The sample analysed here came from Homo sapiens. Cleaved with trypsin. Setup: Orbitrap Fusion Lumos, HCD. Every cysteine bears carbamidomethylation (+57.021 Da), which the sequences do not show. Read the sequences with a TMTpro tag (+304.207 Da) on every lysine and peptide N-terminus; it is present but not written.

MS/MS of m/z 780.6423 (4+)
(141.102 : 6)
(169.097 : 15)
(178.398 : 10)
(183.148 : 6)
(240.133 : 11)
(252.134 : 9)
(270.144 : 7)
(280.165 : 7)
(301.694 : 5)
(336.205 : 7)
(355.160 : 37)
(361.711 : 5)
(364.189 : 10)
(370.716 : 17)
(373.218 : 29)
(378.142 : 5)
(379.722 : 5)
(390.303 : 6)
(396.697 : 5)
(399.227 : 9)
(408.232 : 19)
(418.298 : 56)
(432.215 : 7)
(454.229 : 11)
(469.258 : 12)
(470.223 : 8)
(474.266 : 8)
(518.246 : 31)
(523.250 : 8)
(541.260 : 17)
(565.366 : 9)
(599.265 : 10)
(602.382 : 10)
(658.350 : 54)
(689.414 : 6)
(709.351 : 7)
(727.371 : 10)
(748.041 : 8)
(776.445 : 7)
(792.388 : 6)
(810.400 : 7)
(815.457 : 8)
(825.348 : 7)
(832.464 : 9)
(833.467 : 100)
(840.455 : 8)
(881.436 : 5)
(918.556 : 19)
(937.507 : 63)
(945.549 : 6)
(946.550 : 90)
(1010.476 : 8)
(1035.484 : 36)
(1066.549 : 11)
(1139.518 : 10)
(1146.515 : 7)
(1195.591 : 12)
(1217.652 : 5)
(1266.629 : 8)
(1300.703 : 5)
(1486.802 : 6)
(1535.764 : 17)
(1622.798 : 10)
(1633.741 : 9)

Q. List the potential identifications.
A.
1) LPSSSGLPAADVSPATAEEPLS[+79.9663]PSTPTR | high, 99%

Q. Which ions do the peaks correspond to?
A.
int(PA-CO): 141.102
int(PA): 169.097
int(PAA): 240.133
int(PAT-H2O): 252.134
int(PAT): 270.144
int(PAAD): 355.160
y7-H3PO4^2: 364.189
y3: 373.218
int(PLS[+79.9663]): 378.142
a1: 390.303
b1: 418.298
int(PAADV): 454.229
y9-H3PO4^2: 469.258
int(PATAE): 470.223
y4: 474.266
y9^2: 518.246
int(PAADVS): 541.260
int(PATAEE): 599.265
b3: 602.382
y6: 658.350
b4: 689.414
y7-H3PO4: 727.371
b5: 776.445
b6-H2O: 815.457
y7: 825.348
b6: 833.467
y8-H3PO4: 840.455
a7: 918.556
y9-H3PO4: 937.507
b7: 946.550
y9: 1035.484
y10-H3PO4: 1066.549
y10-H2O: 1146.515
y11-H3PO4: 1195.591
y12-H3PO4: 1266.629
b11: 1300.703
b13: 1486.802
y15-H3PO4: 1535.764
y16-H3PO4: 1622.798
y15: 1633.741

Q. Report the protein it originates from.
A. Zinc finger ZZ-type and EF-hand domain-containing protein 1 (ZZEF1, O43149), residues 1497 to 1524.

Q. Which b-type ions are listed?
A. b1, b3, b4, b5, b6, b7, b11 and b13.

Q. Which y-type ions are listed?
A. y3, y4, y6, y7, y9 and y15.